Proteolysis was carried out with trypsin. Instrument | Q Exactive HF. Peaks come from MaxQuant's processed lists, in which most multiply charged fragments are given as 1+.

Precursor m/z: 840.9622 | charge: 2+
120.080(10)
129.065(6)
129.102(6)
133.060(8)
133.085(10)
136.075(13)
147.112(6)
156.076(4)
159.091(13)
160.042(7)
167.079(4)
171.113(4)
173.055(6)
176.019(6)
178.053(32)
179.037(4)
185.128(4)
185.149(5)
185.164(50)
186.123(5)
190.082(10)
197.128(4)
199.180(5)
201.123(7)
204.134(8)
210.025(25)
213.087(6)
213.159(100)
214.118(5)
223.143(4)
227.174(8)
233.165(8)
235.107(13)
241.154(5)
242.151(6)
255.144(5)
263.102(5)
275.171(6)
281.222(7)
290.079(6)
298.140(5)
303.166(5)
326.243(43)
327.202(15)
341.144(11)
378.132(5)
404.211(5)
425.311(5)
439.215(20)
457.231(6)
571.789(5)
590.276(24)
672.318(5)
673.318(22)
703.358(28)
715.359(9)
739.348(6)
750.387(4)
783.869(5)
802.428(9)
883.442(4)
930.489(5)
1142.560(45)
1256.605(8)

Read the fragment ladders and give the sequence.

The precursor at m/z 840.9622 with charge 2+ has a neutral mass of 1679.910 Da.

The y series is read from the C-terminus and starts from water plus a proton (19.018):
y1 147.112: +128.094 = K
y2 204.134: +57.022 = G
y3 275.171: +71.037 = A
y4 404.211: +129.040 = E
y 590.276: +186.065 = a gap (could be W, or A + D, or E + G, in either order)
y 703.358: +113.082 = L/I
y 802.428: +99.070 = V
y 930.489: +128.061 = Q
y 1142.560: +212.071 = a gap (could be D + P, in either order)
y 1256.605: +114.045 = N
Last y ion to whole peptide (MH+): 424.31 = a stretch of undetermined residues

We read the b series from the N-terminus, starting from a proton (1.007):
b2 213.159: +212.152 = a gap (could be L/I + V, in either order)
b3 326.243: +113.084 = L/I
b4 425.311: +99.068 = V

Putting the steps together: [gap 212.152]LVN[gap 212.071]QVL[gap 186.065]EAGK. This is not a full sequence. Read L as L or I.

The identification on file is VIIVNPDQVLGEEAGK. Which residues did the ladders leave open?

VI weighs 212.152, for the gap of 212.152.
PD weighs 212.080, for the gap of 212.071.
GE weighs 186.064, for the gap of 186.065.
Its calculated mass is 1679.909 Da, and the precursor gives 1679.910.

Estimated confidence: 99%
Identified fragments: 213.159 (b_2), 185.164 (a_2), 1142.560 (y_11), 326.243 (b_3), 703.358 (y_7), 590.276 (y_6), 327.202 (internal IVN), 341.144 (internal PDQ), 802.428 (y_8), 1256.605 (y_12), 204.134 (y_2), 227.174 (internal II), 129.102 (y_1-18), 147.112 (y_1), 129.065 (internal AG), 275.171 (y_3), 457.231 (y_9-17^2), 213.087 (internal PD), 199.180 (internal II-28), 930.489 (y_9), 404.211 (y_4), 425.311 (b_4), 571.789 (y_11^2), 186.123 (y_2-18), 214.118 (internal VN), 171.113 (internal LG)